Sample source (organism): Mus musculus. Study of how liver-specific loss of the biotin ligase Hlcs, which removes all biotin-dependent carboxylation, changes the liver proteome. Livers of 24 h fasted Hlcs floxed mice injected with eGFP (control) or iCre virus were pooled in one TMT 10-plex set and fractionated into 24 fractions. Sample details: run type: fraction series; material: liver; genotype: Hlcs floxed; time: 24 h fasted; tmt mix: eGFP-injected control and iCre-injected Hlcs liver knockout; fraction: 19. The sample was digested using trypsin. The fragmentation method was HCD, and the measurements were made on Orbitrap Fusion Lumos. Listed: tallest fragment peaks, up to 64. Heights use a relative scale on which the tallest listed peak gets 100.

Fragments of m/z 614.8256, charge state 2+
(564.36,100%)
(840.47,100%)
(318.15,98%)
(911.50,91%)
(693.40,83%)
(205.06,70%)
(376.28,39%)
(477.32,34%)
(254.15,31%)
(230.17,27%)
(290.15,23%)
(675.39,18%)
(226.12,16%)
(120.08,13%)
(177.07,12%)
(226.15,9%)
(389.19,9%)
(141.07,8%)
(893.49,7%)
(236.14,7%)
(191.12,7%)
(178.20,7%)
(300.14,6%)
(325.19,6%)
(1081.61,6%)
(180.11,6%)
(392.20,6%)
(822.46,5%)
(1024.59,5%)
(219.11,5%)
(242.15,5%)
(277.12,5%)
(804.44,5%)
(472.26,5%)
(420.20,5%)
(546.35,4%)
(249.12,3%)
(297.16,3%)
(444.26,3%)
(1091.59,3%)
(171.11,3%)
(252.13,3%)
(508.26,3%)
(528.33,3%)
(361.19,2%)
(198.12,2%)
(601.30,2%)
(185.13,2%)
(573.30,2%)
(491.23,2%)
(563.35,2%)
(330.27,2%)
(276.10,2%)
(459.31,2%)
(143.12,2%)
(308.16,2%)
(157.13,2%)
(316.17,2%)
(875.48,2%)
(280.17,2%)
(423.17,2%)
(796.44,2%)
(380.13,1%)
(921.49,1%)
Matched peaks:
376.28: y1
477.32: y2
564.36: y3
693.40: y4
840.47: y5
911.50: y6
1024.59: y7
1081.61: y8
205.06: b2
318.15: b3
389.19: b4
459.31: y2-H2O
546.35: y3-H2O
675.39: y4-H2O
822.46: y5-H2O
893.49: y6-H2O
141.07: b2-CH4SO
254.15: b3-CH4SO
300.14: b3-H2O
325.19: b4-CH4SO
472.26: b5-CH4SO
601.30: b6-CH4SO
177.07: a2
290.15: a3
361.19: a4
143.12: internal-GL-CO
157.13: internal-LA-CO
171.11: internal-GL
185.13: internal-LA
191.12: internal-AF-CO
219.11: internal-AF
242.15: internal-GLA
249.12: internal-FE-CO
277.12: internal-FE
120.08: Imm-F
230.17: intact tag
Peptide call: M(+15.99)GLAFESTK(+229.16) - 99%
Calculated monoisotopic mass: 1227.6372 Da; Mass error: -0.5 ppm; Matched intensity: 89%; Bond coverage: 8 of 8; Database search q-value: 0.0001; Protein match: Apolipoprotein B-100 (Apob, E9Q414); Protein positions: 306-314; Protein's organism: Mus musculus; Neutral mass: 1227.637 Da